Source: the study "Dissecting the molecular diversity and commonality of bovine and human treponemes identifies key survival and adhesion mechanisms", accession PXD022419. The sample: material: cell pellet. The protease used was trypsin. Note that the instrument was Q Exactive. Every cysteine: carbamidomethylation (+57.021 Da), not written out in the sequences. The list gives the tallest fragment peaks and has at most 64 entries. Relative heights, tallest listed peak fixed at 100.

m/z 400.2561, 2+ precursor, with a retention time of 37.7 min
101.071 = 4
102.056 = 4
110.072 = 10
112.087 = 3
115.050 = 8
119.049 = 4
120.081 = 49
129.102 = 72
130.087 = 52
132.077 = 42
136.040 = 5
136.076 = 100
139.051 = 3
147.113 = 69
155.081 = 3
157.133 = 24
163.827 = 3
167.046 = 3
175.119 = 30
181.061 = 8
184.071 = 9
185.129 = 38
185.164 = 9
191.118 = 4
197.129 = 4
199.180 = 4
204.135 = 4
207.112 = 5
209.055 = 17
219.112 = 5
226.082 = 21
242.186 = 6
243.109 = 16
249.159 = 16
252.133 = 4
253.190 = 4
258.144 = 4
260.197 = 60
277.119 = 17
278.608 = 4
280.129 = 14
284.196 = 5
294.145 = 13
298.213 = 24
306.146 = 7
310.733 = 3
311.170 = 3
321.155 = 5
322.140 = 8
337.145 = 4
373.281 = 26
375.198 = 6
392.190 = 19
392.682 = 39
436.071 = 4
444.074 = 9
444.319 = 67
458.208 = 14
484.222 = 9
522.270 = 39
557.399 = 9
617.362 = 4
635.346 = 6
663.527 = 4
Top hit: NQIALLK - 0.99
Modified residues: none | Monoisotopic mass: 798.4963 Da | Precursor error: +1.6 ppm | Share of listed intensity explained: 39% | Bonds covered: 5 of 6 | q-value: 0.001 | Protein match: Phosphotransferase (FUT82_16225, A0A0B7GZH8) | Measured neutral mass: 798.498 Da
Marked peaks:
101.071  imm. Q
129.102  y1-H2O
130.087  y1-NH3
147.113  y1
226.082  b2-NH3
242.186  y2-H2O
243.109  b2
260.197  y2
298.213  internal IAL
373.281  y3
444.319  y4
557.399  y5